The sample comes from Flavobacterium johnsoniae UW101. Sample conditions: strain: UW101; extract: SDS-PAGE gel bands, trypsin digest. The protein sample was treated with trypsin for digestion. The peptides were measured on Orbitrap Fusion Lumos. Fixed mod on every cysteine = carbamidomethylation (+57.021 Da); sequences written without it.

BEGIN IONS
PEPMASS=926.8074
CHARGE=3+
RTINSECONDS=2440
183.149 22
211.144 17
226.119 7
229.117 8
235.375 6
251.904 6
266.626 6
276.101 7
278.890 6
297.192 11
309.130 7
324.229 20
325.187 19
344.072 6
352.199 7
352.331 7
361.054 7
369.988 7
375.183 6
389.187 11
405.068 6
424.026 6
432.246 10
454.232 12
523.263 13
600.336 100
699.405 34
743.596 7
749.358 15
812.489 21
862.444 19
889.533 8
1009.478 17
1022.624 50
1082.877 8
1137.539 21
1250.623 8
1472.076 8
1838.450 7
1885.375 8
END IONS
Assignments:
432.246: y4
600.336: y6 +PA
699.405: y7 +V
812.489: y8 +I
1022.624: y10 +PI
352.199: b3 +TIH
523.263: b5 +GN
749.358: b7 +PE
375.183: b7++
862.444: b8 +L
1009.478: b9 +M(ox)
1137.539: b10 +Q
1250.623: b11 +I
183.149: PI-CO internal
211.144: PI internal
226.119: PAG internal
229.117: ID internal
276.101: M(ox)Q internal
309.130: HGN internal
324.229: PII internal
325.187: VPAG internal
389.187: LM(ox)Q internal
454.232: NPEL internal
Proposed sequence: TIHGNPELM(ox)QIDFDEPIIVPAGVEK
Estimated probability: 99%
Competing matches: -
Chemical formula: C124H196N30O40S
Calculated monoisotopic mass: 2777.3946 Da
Mass error: +2.1 ppm
Bond coverage: 12 of 24
Organism: Flavobacterium johnsoniae
Precursor neutral mass: 2777.400 Da
Residues whose order the peaks leave open: T1-H3, G4-N5, P6-E7, D12-E15, P16-I17, P20-A21, G22-K25